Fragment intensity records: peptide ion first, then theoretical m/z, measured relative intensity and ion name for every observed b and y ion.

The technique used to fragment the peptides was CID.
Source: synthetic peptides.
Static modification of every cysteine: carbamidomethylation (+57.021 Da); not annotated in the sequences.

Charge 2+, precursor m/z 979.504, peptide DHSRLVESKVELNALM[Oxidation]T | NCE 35
380.18|0.01 <y3>
496.23|0.04 <b4>
565.27|0.04 <y5>
609.31|0.05 <b5>
640.83|0.03 <b11^2>
678.35|0.04 <y6>
697.38|0.04 <b12^2>
708.38|0.23 <b6>
731.89|0.03 <y13^2>
754.40|0.07 <b13^2>
789.92|0.12 <b14^2>
807.39|0.05 <y7>
809.95|0.04 <y14^2>
837.42|0.64 <b7>
846.46|0.37 <b15^2>
853.46|0.11 <y15^2>
906.46|0.14 <y8>
919.98|0.36 <b16^2>
921.99|1.00 <y16^2>
924.45|0.11 <b8>
1034.56|0.05 <y9>
1052.55|0.22 <b9>
1121.59|0.18 <y10>
1151.62|0.30 <b10>
1250.63|0.07 <y11>
1280.66|0.22 <b11>
1349.70|0.01 <y12>
1393.74|0.23 <b12>
1462.78|0.01 <y13>
1507.79|0.08 <b13>
1578.82|0.05 <b14>
1691.91|0.03 <b15>

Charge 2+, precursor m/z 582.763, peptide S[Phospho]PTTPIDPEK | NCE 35
265.06|0.10 <b2>
276.16|0.02 <y2>
301.16|0.04 <y5^2>
349.69|0.06 <y6^2>
366.11|0.07 <b3>
373.21|0.48 <y3>
400.21|0.02 <y7^2>
450.74|0.05 <y8^2>
467.15|0.23 <b4>
488.24|0.38 <y4>
499.26|0.02 <y9^2>
564.21|0.70 <b5>
601.32|0.02 <y5>
677.29|0.11 <b6>
698.37|1.00 <y6>
792.32|0.17 <b7>
799.42|0.13 <y7>
889.37|0.03 <b8>
900.47|0.07 <y8>
1018.41|0.06 <b9>

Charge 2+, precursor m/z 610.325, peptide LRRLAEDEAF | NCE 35
370.23|0.09 <b6^2>
426.29|0.01 <b3>
427.75|1.00 <b7^2>
492.27|0.17 <b8^2>
527.79|0.09 <b9^2>
950.46|0.02 <y8>

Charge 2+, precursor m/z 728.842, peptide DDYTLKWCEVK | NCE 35
231.06|0.01 <b2>
246.18|0.11 <y2>
375.22|0.02 <y3>
394.12|0.06 <b3>
425.22|0.03 <y6^2>
481.76|0.04 <y7^2>
495.17|0.12 <b4>
532.28|0.14 <y8^2>
535.25|0.19 <y4>
606.26|0.01 <b9^2>
608.26|0.06 <b5>
613.82|1.00 <y9^2>
655.79|0.01 <b10^2>
671.33|0.50 <y10^2>
721.33|0.59 <y5>
736.35|0.01 <b6>
849.43|0.51 <y6>
922.43|0.08 <b7>
962.51|0.31 <y7>
1063.56|0.20 <y8>
1082.46|0.03 <b8>
1211.50|0.22 <b9>
1226.62|0.02 <y9>
1310.57|0.09 <b10>

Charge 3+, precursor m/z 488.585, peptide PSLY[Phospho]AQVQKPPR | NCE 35
175.12|0.08 <y1>
185.09|0.10 <b2>
249.16|0.02 <y4^2>
272.17|0.05 <y2>
313.19|0.02 <y5^2>
362.73|0.09 <y6^2>
369.22|0.66 <y3>
426.76|0.02 <y7^2>
462.27|0.23 <y8^2>
497.32|0.24 <y4>
541.21|0.07 <b4>
548.27|0.01 <b9^2>
583.79|0.25 <y9^2>
596.79|0.02 <b10^2>
612.24|0.07 <b5>
625.38|0.21 <y5>
640.33|0.71 <y10^2>
645.32|0.02 <b11^2>
683.85|1.00 <y11^2>
724.45|0.08 <y6>
740.30|0.21 <b6>
839.37|0.06 <b7>
852.51|0.01 <y7>
923.54|0.02 <y8>
967.43|0.07 <b8>

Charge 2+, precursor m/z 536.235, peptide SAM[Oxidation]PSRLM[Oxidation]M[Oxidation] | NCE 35
159.08|0.01 <b2>
166.05|0.03 <y1>
306.11|0.08 <b3>
313.09|0.06 <y2>
383.68|0.03 <y6^2>
403.16|0.02 <b4>
426.17|0.06 <y3>
453.71|0.39 <b8^2>
457.20|0.78 <y7^2>
492.72|0.02 <y8^2>
582.27|0.02 <y4>
646.30|0.05 <b6>
669.31|0.02 <y5>
759.38|0.06 <b7>
766.36|1.00 <y6>
906.42|0.13 <b8>
913.39|0.02 <y7>

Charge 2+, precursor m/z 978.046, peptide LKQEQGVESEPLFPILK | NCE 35
370.24|0.09 <b3>
373.28|0.02 <y3>
470.33|0.79 <y4>
499.29|0.07 <b4>
500.26|0.03 <b9^2>
613.31|0.03 <b11^2>
617.40|0.17 <y5>
627.35|0.10 <b5>
664.88|0.01 <y12^2>
684.37|0.05 <b6>
728.91|0.02 <y13^2>
730.49|0.04 <y6>
743.38|0.03 <b13^2>
783.44|0.24 <b7>
791.91|0.03 <b14^2>
793.43|0.02 <y14^2>
827.54|1.00 <y7>
848.45|0.25 <b15^2>
857.46|0.08 <y15^2>
904.99|0.09 <b16^2>
912.48|0.24 <b8>
921.50|0.14 <y16^2>
956.58|0.26 <y8>
999.51|0.09 <b9>
1043.61|0.49 <y9>
1128.55|0.46 <b10>
1172.66|0.66 <y10>
1225.61|0.03 <b11>
1271.72|0.16 <y11>
1328.75|0.53 <y12>
1338.69|0.15 <b12>
1456.80|0.13 <y13>
1485.76|0.71 <b13>
1585.85|0.15 <y14>
1695.90|0.06 <b15>
1713.91|0.05 <y15>
1808.98|0.02 <b16>

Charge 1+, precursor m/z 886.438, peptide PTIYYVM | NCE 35
312.19|0.04 <b3>
412.19|0.01 <y3>
475.26|0.14 <b4>
575.25|0.06 <y4>
638.32|0.53 <b5>
688.34|0.02 <y5>
737.39|1.00 <b6>

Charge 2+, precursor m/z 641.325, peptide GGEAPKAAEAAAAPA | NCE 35
187.11|0.14 <y2>
258.14|0.04 <y3>
471.26|0.01 <y6>
477.24|0.05 <b11^2>
512.76|0.35 <b12^2>
548.28|0.77 <b13^2>
596.80|0.04 <b14^2>
611.31|0.01 <b7>
682.35|0.01 <b8>
811.39|0.02 <b9>
882.43|0.02 <b10>
953.47|0.04 <b11>
967.52|0.01 <y11>
1024.51|0.12 <b12>
1095.54|1.00 <b13>

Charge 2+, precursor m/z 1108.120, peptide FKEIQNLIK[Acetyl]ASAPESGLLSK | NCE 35
347.23|0.03 <y3>
405.21|0.03 <b3>
460.31|0.02 <y4>
517.33|0.05 <y5>
518.30|0.07 <b4>
604.37|0.16 <y6>
614.36|0.02 <b10^2>
615.34|0.02 <y12^2>
646.36|0.06 <b5>
693.39|0.03 <b12^2>
728.42|0.05 <y14^2>
733.41|0.02 <y7>
760.40|0.06 <b6>
806.44|0.01 <b14^2>
830.46|1.00 <y8>
849.96|0.02 <b15^2>
873.48|0.18 <b7>
878.47|0.01 <b16^2>
901.50|0.42 <y9>
906.02|0.02 <y17^2>
935.01|0.03 <b17^2>
970.54|0.10 <y18^2>
986.57|0.37 <b8>
988.53|0.81 <y10>
991.55|0.04 <b18^2>
1035.07|0.07 <b19^2>
1059.57|0.81 <y11>
1156.67|0.41 <b9>
1227.71|0.45 <b10>
1229.67|0.91 <y12>
1314.74|0.25 <b11>
1342.76|0.43 <y13>
1385.78|0.49 <b12>
1455.84|0.14 <y14>
1482.83|0.02 <b13>
1569.88|0.18 <y15>
1611.87|0.11 <b14>
1697.94|0.09 <y16>
1698.91|0.13 <b15>
1811.03|0.06 <y17>
1869.01|0.03 <b17>
1940.07|0.03 <y18>
1982.10|0.02 <b18>

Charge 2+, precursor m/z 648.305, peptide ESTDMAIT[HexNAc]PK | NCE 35
217.08|0.02 <b2>
244.17|0.14 <y2>
318.13|0.01 <b3>
433.16|0.03 <b4>
540.27|0.03 <y8^2>
548.29|1.00 <y3>
564.20|0.12 <b5>
583.78|0.02 <y9^2>
635.23|0.10 <b6>
661.38|0.23 <y4>
732.41|0.26 <y5>
748.32|0.43 <b7>
863.45|0.08 <y6>
978.48|0.04 <y7>
1052.45|0.05 <b8>
1079.53|0.05 <y8>

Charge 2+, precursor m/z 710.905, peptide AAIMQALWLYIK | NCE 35
256.17|0.14 <b3>
260.20|0.16 <y2>
387.21|0.12 <b4>
423.26|0.81 <y3>
515.26|0.17 <b5>
517.81|0.04 <y8^2>
536.34|0.76 <y4>
583.33|0.32 <y9^2>
586.30|0.30 <b6>
639.87|0.43 <y10^2>
675.39|0.05 <y11^2>
699.39|0.53 <b7>
722.42|1.00 <y5>
835.51|0.62 <y6>
885.47|0.54 <b8>
906.54|0.77 <y7>
998.55|0.78 <b9>
1034.60|0.69 <y8>
1161.61|0.36 <b10>
1165.64|0.48 <y9>
1274.70|0.43 <b11>
1278.73|0.06 <y10>

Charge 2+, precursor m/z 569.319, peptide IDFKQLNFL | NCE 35
229.12|0.25 <b2>
279.17|0.49 <y2>
373.22|0.02 <b6^2>
376.19|0.16 <b3>
393.21|0.25 <y3>
430.24|0.13 <b7^2>
455.26|0.13 <y7^2>
503.77|1.00 <b8^2>
504.28|0.42 <b4>
506.30|0.06 <y4>
512.78|0.03 <y8^2>
632.34|0.13 <b5>
634.36|0.12 <y5>
745.42|0.67 <b6>
762.45|0.18 <y6>
859.47|0.81 <b7>
909.52|0.61 <y7>
1006.54|0.21 <b8>
1024.55|0.15 <y8>

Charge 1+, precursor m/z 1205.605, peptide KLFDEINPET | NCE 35
389.25|0.02 <b3>
460.20|0.04 <y4>
504.28|0.11 <b4>
573.29|0.02 <y5>
633.32|0.08 <b5>
702.33|0.04 <y6>
746.41|0.50 <b6>
817.36|0.01 <y7>
860.45|1.00 <b7>
957.50|0.09 <b8>
964.43|0.02 <y8>
1077.51|0.02 <y9>
1086.55|0.60 <b9>